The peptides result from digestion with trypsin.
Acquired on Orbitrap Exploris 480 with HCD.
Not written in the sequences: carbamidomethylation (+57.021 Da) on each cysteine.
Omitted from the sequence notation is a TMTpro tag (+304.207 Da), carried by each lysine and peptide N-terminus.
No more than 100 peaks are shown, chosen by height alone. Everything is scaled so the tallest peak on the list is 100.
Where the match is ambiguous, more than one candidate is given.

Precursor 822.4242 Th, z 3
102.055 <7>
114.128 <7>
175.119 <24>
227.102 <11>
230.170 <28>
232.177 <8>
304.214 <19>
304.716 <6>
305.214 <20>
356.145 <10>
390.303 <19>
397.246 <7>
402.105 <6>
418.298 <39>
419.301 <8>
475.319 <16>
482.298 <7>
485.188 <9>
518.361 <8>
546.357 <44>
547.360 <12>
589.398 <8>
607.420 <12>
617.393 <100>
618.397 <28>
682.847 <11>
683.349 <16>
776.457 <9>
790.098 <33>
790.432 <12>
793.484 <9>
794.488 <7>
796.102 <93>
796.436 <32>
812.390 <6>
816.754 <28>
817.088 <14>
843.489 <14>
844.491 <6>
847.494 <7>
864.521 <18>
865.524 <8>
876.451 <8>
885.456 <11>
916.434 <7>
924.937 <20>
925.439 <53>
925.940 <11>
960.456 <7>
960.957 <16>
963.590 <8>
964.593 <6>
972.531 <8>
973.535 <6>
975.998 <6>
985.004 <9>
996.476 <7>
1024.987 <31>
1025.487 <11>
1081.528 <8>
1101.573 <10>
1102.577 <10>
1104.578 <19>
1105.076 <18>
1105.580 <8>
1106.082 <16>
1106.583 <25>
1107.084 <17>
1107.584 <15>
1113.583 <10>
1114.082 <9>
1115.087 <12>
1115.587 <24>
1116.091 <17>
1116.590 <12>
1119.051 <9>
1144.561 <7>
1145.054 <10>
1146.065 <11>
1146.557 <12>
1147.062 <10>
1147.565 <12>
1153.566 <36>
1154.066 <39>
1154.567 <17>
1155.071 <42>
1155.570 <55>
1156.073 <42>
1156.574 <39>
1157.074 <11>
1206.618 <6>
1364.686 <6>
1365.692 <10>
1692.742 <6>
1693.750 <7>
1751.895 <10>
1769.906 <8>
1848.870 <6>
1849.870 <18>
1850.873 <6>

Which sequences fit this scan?
  LGAAPEEESAY(ph)VAGEKR	99%

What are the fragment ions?
y(1) +R = 175.119, y(2) +K = 607.420, y(2)²⁺ = 304.214, y(4) +GE = 793.484, y(4)²⁺ = 397.246, y(5) +A = 864.521, y(6) +V = 963.590, y(6)²⁺ = 482.298, y(7) +Y(ph) = 1206.618, y(9) +SA = 1364.686, y(9)²⁺ = 682.847, y(13) = 1848.870, y(13)²⁺ = 924.937, y(14)²⁺ +A = 960.456, b(1) +L = 418.298, b(2) +G = 475.319, b(3) +A = 546.357, b(4) +A = 617.393, b(6) +PE = 843.489, b(7) +E = 972.531, b(8) +E = 1101.573, b(16)²⁺ = 1146.065, y(4)-NH3 = 776.457, y(5)-NH3 = 847.494, a(1) = 390.303, a(3) = 518.361, a(4) = 589.398, parent-NH3³⁺ = 816.754, int. PE = 227.102, int. PEE = 356.145, int. SAY(ph) = 402.105, int. PEEE = 485.188, immonium E = 102.055, tag ion = 305.214, y(2)²⁺ 13C = 304.716, b(1) 13C = 419.301, b(3) 13C = 547.360, b(4) 13C = 618.397, y(9)²⁺ 13C = 683.349, y(4) 13C = 794.488, parent-NH3³⁺ 13C = 817.088, b(6) 13C = 844.491, y(5) 13C = 865.524, y(6) 13C = 964.593, b(7) 13C = 973.535, b(8) 13C = 1102.577, b(16)²⁺ 13C = 1146.557, b(16)²⁺ 13C2 = 1147.062, b(16)²⁺ 13C3 = 1147.565, y(9) 13C = 1365.692

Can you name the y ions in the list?
y1, y2, y4, y5, y6, y7, y9, y13 and y14.

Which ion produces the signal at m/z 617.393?
The ion b(4) accounts for m/z 617.393: the first 4 residues (LGAA), charge 1+.

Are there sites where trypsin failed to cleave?
1; cleavage was missed after K16.

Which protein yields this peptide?
NSFL1 cofactor p47 (NSFL1C, Q9UNZ2), residues 157 to 173.